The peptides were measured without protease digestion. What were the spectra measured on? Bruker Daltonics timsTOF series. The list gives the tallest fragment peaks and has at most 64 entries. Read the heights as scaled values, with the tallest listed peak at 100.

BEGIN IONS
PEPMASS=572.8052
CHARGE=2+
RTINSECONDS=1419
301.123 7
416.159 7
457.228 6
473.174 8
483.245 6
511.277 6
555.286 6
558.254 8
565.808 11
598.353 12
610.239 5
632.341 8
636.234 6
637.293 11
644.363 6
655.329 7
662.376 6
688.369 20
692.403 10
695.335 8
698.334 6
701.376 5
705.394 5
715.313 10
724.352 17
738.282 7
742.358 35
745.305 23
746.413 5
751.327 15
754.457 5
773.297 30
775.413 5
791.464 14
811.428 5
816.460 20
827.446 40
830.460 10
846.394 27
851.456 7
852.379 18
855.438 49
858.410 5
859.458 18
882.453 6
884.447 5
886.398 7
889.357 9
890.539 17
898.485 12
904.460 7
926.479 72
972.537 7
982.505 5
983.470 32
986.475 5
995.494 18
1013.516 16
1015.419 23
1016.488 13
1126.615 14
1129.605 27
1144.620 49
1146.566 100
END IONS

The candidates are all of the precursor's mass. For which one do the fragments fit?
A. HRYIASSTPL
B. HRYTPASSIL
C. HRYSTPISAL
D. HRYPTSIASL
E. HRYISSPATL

Option: D; peptide: HRYPTSIASL.

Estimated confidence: 99%
Explained peaks:
b3: 457.228
b5: 655.329
y7: 688.369
b6-H2O: 724.352
b6: 742.358
a7: 827.446
y8: 851.456
b7: 855.438
a8: 898.485
b8: 926.479
b9-H2O: 995.494
b9: 1013.516
precursor: 1144.620
Probable second peptide in the scan: YHDYGHLEL [z=2] - b2 301.123, b3 416.159, y4 511.277, b5 636.234, b6 773.297, y7 846.394, b8 1015.419